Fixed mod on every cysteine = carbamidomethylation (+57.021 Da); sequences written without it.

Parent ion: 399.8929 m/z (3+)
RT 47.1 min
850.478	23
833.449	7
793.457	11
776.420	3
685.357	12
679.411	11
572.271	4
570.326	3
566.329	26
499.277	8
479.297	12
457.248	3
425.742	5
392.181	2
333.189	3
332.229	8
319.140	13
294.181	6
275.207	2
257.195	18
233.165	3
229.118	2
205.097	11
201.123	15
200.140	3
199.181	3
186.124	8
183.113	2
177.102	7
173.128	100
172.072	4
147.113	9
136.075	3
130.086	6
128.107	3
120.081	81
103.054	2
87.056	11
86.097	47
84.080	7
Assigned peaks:
m/z 147.113: y1
m/z 275.207: y2
m/z 332.229: y3
m/z 479.297: y4
m/z 566.329: y5
m/z 679.411: y6
m/z 793.457: y7
m/z 850.478: y8
m/z 425.742: y8++
m/z 499.277: y9++
m/z 333.189: y9+++
m/z 201.123: b2
m/z 130.086: y1-NH3
m/z 257.195: y2-H2O
m/z 833.449: y8-NH3
m/z 183.113: b2-H2O
m/z 173.128: a2
m/z 172.072: internal GN
m/z 177.102: internal FG-CO
m/z 186.124: internal GK
m/z 205.097: internal FG
m/z 319.140: internal FGN
m/z 84.080: K-NH3 immonium
m/z 86.097: L/I immonium
m/z 87.056: N immonium
m/z 120.081: F immonium
Top hit: SLFGNLSFGKK (prob. 99%)
Modified residues: none | Calculated monoisotopic mass: 1196.6554 Da | Precursor error: +1.3 ppm | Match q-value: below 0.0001 | Protein match: PH domain-containing protein (SMACR_00211, A0A8S9A1B3) | Position in protein: 340-350 | Peptide ends: one end was not made by the enzyme | Order taken from the database: S1-L2

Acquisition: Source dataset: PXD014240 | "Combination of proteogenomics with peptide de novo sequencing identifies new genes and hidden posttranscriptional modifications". The sample was taken from Sordaria macrospora. Recorded for this sample: strain: R19027 (wild type); genotype: wild type; genome: PRJNA391581; material: mycelium; time: 7 days; medium: BMM liquid medium; method: trypsin digestion, pH 8. Protease for the digest: trypsin.